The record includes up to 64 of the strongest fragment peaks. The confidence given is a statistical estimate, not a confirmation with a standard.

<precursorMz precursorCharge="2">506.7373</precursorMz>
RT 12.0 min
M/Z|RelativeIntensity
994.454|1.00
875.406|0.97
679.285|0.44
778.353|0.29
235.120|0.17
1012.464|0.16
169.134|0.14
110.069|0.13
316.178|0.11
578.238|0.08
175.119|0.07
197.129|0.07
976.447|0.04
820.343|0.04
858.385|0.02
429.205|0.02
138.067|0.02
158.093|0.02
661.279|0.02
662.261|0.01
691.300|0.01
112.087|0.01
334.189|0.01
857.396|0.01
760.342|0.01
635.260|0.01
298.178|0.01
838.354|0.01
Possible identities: {"HPVTGC(cam)GER": "near certain, 99%"}
Modifications: carbamidomethylation on C6
Theoretical neutral mass: 1011.4556 Da
Precursor error: +4.4 ppm
Explained intensity: 73%
Bonds covered: 5 of 8
Observed mass: 1011.460 Da
Order not fixed by the main ion series: G5-E8
Peak labels: 110.069 (immonium H) | 112.087 (immonium R-NH3) | 158.093 (y1-NH3) | 169.134 (int. PV-CO) | 175.119 (y1) | 197.129 (int. PV) | 235.120 (b2) | 298.178 (int. PVT) | 316.178 (b3-H2O) | 334.189 (b3) | 429.205 (y8-H2O²⁺) | 578.238 (y5) | 661.279 (y6-H2O) | 662.261 (y6-NH3) | 679.285 (y6) | 691.300 (b7-H2O) | 760.342 (y7-H2O) | 778.353 (y7) | 820.343 (b8-H2O) | 838.354 (b8) | 857.396 (y8-H2O) | 858.385 (y8-NH3) | 875.406 (y8) | 1012.464 (precursor)

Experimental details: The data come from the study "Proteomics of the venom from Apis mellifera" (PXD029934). Species: Apis mellifera. Recorded for this sample: material: crude venom. Proteins were digested with trypsin. The spectra were recorded on Q Exactive HF-X.